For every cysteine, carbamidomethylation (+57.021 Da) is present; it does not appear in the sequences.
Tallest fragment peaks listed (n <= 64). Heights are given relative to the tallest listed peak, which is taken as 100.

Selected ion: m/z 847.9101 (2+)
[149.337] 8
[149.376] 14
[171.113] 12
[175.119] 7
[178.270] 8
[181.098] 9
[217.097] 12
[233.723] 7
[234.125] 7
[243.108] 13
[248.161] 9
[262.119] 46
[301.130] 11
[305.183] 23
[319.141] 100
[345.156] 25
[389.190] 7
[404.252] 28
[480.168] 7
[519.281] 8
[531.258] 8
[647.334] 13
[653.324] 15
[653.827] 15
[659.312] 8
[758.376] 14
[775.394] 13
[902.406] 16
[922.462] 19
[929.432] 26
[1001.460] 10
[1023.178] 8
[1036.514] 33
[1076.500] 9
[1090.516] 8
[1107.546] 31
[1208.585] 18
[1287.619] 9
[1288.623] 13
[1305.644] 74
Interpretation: FNGAPTANFQQDVGTK
Chance of being right: 0.99
Error: -0.2 ppm
Explained intensity: 77%
Bonds covered: 13 of 15
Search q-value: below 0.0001
Protein match: Beta-galactoside alpha-2,6-sialyltransferase 1 (ST6GAL1, P15907)
Taxon: Homo sapiens
Measured neutral mass: 1693.806 Da
Assignments: y2 (248.161), y3 (305.183), y4 (404.252), y5 (519.281), y6 (647.334), y7 (775.394), y8 (922.462), y9 (1036.514), y10 (1107.546), y11 (1208.585), y12 (1305.644), y12++ (653.324), b2 (262.119), b3 (319.141), b7 (659.312), y7-NH3 (758.376), y10-NH3 (1090.516), y12-H2O (1287.619), y12-NH3 (1288.623), b3-H2O (301.130), b9-H2O (902.406), a2 (234.125), int(NGA) (243.108), int(PTANF) (531.258), y12++ iso1 (653.827)

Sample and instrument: This sample is of Homo sapiens origin. Conditions of this sample: strain: OSU-CLL; material: cells; treatment: alkyne-tagged analog 19; time: 2 h; extract: click-chemistry biotin azide streptavidin pull-down, tryptic digest. Proteolytic enzyme: trypsin. Fragmentation was carried out by HCD, with Orbitrap Fusion Lumos as the instrument.